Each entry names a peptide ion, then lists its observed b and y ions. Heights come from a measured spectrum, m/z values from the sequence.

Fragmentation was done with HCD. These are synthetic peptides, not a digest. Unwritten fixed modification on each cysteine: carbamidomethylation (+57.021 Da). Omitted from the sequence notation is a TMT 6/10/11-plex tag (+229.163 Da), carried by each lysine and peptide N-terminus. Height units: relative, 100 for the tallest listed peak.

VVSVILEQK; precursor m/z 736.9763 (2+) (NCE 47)
pic 329.24 intensité 100 b1
pic 376.28 intensité 48 y1
pic 428.31 intensité 49 b2
pic 504.33 intensité 22 y2
pic 515.34 intensité 85 b3
pic 614.41 intensité 41 b4
pic 633.38 intensité 12 y3
pic 727.49 intensité 23 b5
pic 746.46 intensité 10 y4
pic 840.58 intensité 5 b6
pic 859.55 intensité 5 y5
pic 969.62 intensité 4 b7
pic 1045.65 intensité 3 y7

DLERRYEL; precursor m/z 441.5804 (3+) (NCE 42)
pic 132.10 intensité 18 y1
pic 345.20 intensité 100 b1
pic 368.71 intensité 23 y5++
pic 372.22 intensité 13 b4++
pic 433.23 intensité 37 y6++
pic 450.27 intensité 2 b5++
pic 458.28 intensité 28 b2
pic 489.77 intensité 11 y7++
pic 580.31 intensité 5 y4
pic 587.32 intensité 16 b3
pic 743.42 intensité 6 b4
pic 865.45 intensité 3 y6

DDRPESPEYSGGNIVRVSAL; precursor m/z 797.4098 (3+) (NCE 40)
pic 132.10 intensité 11 y1
pic 203.14 intensité 9 y2
pic 290.17 intensité 2 y3
pic 308.67 intensité 20 b3++
pic 345.20 intensité 54 b1
pic 357.19 intensité 5 b4++
pic 389.24 intensité 3 y4
pic 421.71 intensité 42 b5++
pic 460.22 intensité 47 b2
pic 465.23 intensité 10 b6++
pic 513.76 intensité 6 b7++
pic 545.34 intensité 11 y5
pic 578.28 intensité 55 b8++
pic 616.33 intensité 8 b3
pic 644.41 intensité 16 y6
pic 659.81 intensité 20 b9++
pic 703.33 intensité 15 b10++
pic 731.84 intensité 14 b11++
pic 757.49 intensité 6 y7
pic 760.35 intensité 42 b12++
pic 817.37 intensité 100 b13++
pic 842.42 intensité 7 b5
pic 871.54 intensité 7 y8
pic 873.91 intensité 17 b14++
pic 923.44 intensité 7 b15++
pic 928.56 intensité 9 y9
pic 966.00 intensité 10 y18++
pic 985.58 intensité 23 y10
pic 1023.52 intensité 15 y19++
pic 1072.61 intensité 29 y11
pic 1155.55 intensité 6 b8
pic 1235.67 intensité 21 y12
pic 1364.72 intensité 7 y13
pic 1461.77 intensité 13 y14
pic 1548.80 intensité 6 y15
pic 1633.73 intensité 4 b13
pic 1774.90 intensité 3 y17

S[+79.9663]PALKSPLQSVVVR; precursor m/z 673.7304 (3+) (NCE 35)
pic 175.12 intensité 52 y1
pic 274.19 intensité 5 y2
pic 373.26 intensité 4 y3
pic 397.17 intensité 86 b1
pic 449.28 intensité 1 y8++
pic 472.32 intensité 3 y4
pic 518.30 intensité 14 b5++
pic 559.36 intensité 7 y5
pic 561.82 intensité 8 b6++
pic 565.26 intensité 5 b3
pic 610.35 intensité 1 b7++
pic 666.89 intensité 7 b8++
pic 671.42 intensité 17 y10++
pic 678.34 intensité 4 b4
pic 687.41 intensité 8 y6
pic 727.97 intensité 10 y11++
pic 730.92 intensité 5 b9++
pic 763.48 intensité 5 y12++
pic 774.43 intensité 3 b10++
pic 800.50 intensité 2 y7
pic 812.01 intensité 100 y13++
pic 823.97 intensité 3 b11++
pic 897.55 intensité 16 y8
pic 923.04 intensité 4 b13++
pic 984.58 intensité 11 y9

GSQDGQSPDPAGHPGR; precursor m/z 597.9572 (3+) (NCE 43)
pic 175.12 intensité 9 y1
pic 232.14 intensité 2 y2
pic 233.63 intensité 3 y4++
pic 262.14 intensité 2 y5++
pic 287.19 intensité 6 b1
pic 297.66 intensité 4 y6++
pic 329.19 intensité 35 y3
pic 346.19 intensité 23 y7++
pic 374.22 intensité 13 b2
pic 403.70 intensité 2 y8++
pic 452.23 intensité 1 y9++
pic 466.25 intensité 4 y4
pic 502.28 intensité 22 b3
pic 523.27 intensité 19 y5
pic 594.31 intensité 17 y6
pic 617.31 intensité 42 b4
pic 674.33 intensité 30 b5
pic 691.36 intensité 100 y7
pic 802.39 intensité 19 b6
pic 806.39 intensité 5 y8
pic 889.42 intensité 6 b7
pic 903.44 intensité 9 y9
pic 990.48 intensité 3 y10
pic 1101.50 intensité 4 b9

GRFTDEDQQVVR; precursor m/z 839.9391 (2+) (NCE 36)
pic 175.12 intensité 54 y1
pic 373.26 intensité 8 y3
pic 525.76 intensité 34 b7++
pic 589.79 intensité 10 b8++
pic 629.37 intensité 100 y5
pic 653.81 intensité 33 b9++
pic 703.35 intensité 25 b10++
pic 744.40 intensité 10 y6
pic 752.88 intensité 13 b11++
pic 806.44 intensité 61 b5
pic 873.44 intensité 68 y7
pic 988.47 intensité 10 y8
pic 1050.51 intensité 83 b7
pic 1089.52 intensité 14 y9
pic 1178.56 intensité 9 b8
pic 1306.62 intensité 15 b9
pic 1405.69 intensité 14 b10
pic 1504.76 intensité 19 b11

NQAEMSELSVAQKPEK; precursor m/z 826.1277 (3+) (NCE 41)
pic 344.21 intensité 33 b1
pic 376.28 intensité 49 y1
pic 472.27 intensité 39 b2
pic 480.32 intensité 7 y4++
pic 505.32 intensité 8 y2
pic 543.31 intensité 28 b3
pic 544.35 intensité 4 y5++
pic 579.87 intensité 10 y6++
pic 602.37 intensité 100 y3
pic 629.40 intensité 4 y7++
pic 672.35 intensité 60 b4
pic 672.92 intensité 3 y8++
pic 729.46 intensité 4 y9++
pic 803.39 intensité 24 b5
pic 837.50 intensité 2 y11++
pic 890.42 intensité 19 b6
pic 903.02 intensité 1 y12++
pic 938.01 intensité 4 b13++
pic 959.63 intensité 11 y4
pic 1019.47 intensité 37 b7
pic 1087.69 intensité 3 y5
pic 1132.55 intensité 15 b8
pic 1158.72 intensité 7 y6
pic 1219.58 intensité 13 b9
pic 1257.79 intensité 1 y7
pic 1318.65 intensité 3 b10
pic 1344.83 intensité 4 y8
pic 1389.69 intensité 5 b11
pic 1457.91 intensité 1 y9
pic 1517.75 intensité 4 b12

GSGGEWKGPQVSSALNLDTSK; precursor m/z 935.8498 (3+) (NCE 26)
pic 564.36 intensité 100 y3
pic 580.83 intensité 50 b7++
pic 679.38 intensité 50 y4
pic 771.43 intensité 100 b11++
pic 893.98 intensité 50 b14++
pic 906.51 intensité 50 y6
pic 950.52 intensité 100 b15++
pic 1007.54 intensité 50 b16++
pic 1121.60 intensité 100 b18++

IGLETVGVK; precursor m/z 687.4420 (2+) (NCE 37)
pic 343.25 intensité 68 b1
pic 376.28 intensité 85 y1
pic 400.28 intensité 47 b2
pic 475.34 intensité 22 y2
pic 513.36 intensité 37 b3
pic 532.37 intensité 100 y3
pic 631.43 intensité 35 y4
pic 642.40 intensité 65 b4
pic 732.48 intensité 48 y5
pic 743.45 intensité 55 b5
pic 842.52 intensité 38 b6
pic 861.52 intensité 35 y6
pic 899.54 intensité 47 b7
pic 974.61 intensité 12 y7
pic 998.61 intensité 29 b8
pic 1031.63 intensité 74 y8

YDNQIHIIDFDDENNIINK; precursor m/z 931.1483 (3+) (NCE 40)
pic 376.28 intensité 25 y1
pic 393.23 intensité 10 b1
pic 490.32 intensité 30 y2
pic 500.76 intensité 35 b6++
pic 508.26 intensité 26 b2
pic 557.30 intensité 5 b7++
pic 603.40 intensité 24 y3
pic 613.84 intensité 2 b8++
pic 622.30 intensité 20 b3
pic 671.35 intensité 6 b9++
pic 716.49 intensité 6 y4
pic 750.36 intensité 100 b4
pic 802.40 intensité 1 b11++
pic 830.53 intensité 4 y5
pic 859.91 intensité 1 b12++
pic 863.45 intensité 79 b5
pic 944.57 intensité 2 y6
pic 1000.50 intensité 13 b6
pic 1073.62 intensité 2 y7
pic 1113.59 intensité 3 b7
pic 1188.64 intensité 2 y8
pic 1303.67 intensité 1 y9

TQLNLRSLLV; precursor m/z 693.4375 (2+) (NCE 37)
pic 118.09 intensité 4 y1
pic 231.17 intensité 48 y2
pic 331.22 intensité 64 b1
pic 344.25 intensité 2 y3
pic 431.29 intensité 12 y4
pic 459.28 intensité 61 b2
pic 464.30 intensité 14 y8++
pic 478.30 intensité 95 b6++
pic 521.81 intensité 48 b7++
pic 572.36 intensité 41 b3
pic 578.36 intensité 75 b8++
pic 634.90 intensité 100 b9++
pic 686.40 intensité 80 b4
pic 700.47 intensité 12 y6
pic 799.49 intensité 29 b5
pic 814.51 intensité 18 y7
pic 927.60 intensité 20 y8
pic 1055.66 intensité 29 y9
pic 1155.70 intensité 4 b8

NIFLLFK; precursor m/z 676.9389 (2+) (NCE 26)
pic 344.21 intensité 44 b1
pic 376.28 intensité 38 y1
pic 457.30 intensité 70 b2
pic 523.34 intensité 71 y2
pic 604.37 intensité 62 b3
pic 636.43 intensité 76 y3
pic 717.45 intensité 68 b4
pic 749.51 intensité 40 y4
pic 830.53 intensité 82 b5
pic 896.58 intensité 100 y5
pic 977.60 intensité 18 b6
pic 1009.66 intensité 20 y6

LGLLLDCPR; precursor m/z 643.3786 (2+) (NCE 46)
pic 175.12 intensité 50 y1
pic 272.17 intensité 35 y2
pic 343.25 intensité 28 b1
pic 400.28 intensité 51 b2
pic 432.20 intensité 100 y3
pic 513.36 intensité 76 b3
pic 547.23 intensité 6 y4
pic 626.44 intensité 49 b4
pic 660.31 intensité 6 y5
pic 739.53 intensité 9 b5
pic 773.40 intensité 6 y6
pic 854.55 intensité 22 b6
pic 886.48 intensité 3 y7
pic 943.50 intensité 11 y8